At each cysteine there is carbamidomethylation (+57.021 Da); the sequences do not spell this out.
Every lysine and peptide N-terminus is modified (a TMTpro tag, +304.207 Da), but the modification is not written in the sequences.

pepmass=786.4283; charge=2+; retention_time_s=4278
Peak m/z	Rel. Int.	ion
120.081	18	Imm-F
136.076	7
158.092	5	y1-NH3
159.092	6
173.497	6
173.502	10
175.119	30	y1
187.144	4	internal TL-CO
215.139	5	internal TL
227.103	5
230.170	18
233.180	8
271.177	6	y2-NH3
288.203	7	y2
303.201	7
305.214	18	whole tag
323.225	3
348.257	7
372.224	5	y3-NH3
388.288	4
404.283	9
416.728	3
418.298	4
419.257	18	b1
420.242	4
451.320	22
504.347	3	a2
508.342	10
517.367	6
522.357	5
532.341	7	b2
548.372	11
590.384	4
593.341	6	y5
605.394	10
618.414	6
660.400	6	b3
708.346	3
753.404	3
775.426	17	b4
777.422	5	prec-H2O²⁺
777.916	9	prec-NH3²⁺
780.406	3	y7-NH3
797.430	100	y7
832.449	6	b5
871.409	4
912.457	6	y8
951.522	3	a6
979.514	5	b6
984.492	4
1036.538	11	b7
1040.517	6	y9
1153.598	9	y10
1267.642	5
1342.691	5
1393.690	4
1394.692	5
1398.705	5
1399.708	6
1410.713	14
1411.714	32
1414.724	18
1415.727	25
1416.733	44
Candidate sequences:
1. NLQDGFGFTLR (prob. 0.99)
Mods: only the fixed ones; Molecular formula: C65[13C]7H111N17[15N]2O20; Error: -0.5 ppm; Intensity explained: 48%; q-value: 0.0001; Protein's organism: Rattus norvegicus; Order not shown by the fragments: F8-T9

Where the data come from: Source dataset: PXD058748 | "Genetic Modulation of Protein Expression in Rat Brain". The sample under study is from Rattus norvegicus. Proteins were subjected to digestion with trypsin. Instrument: Orbitrap Fusion; fragmentation: HCD.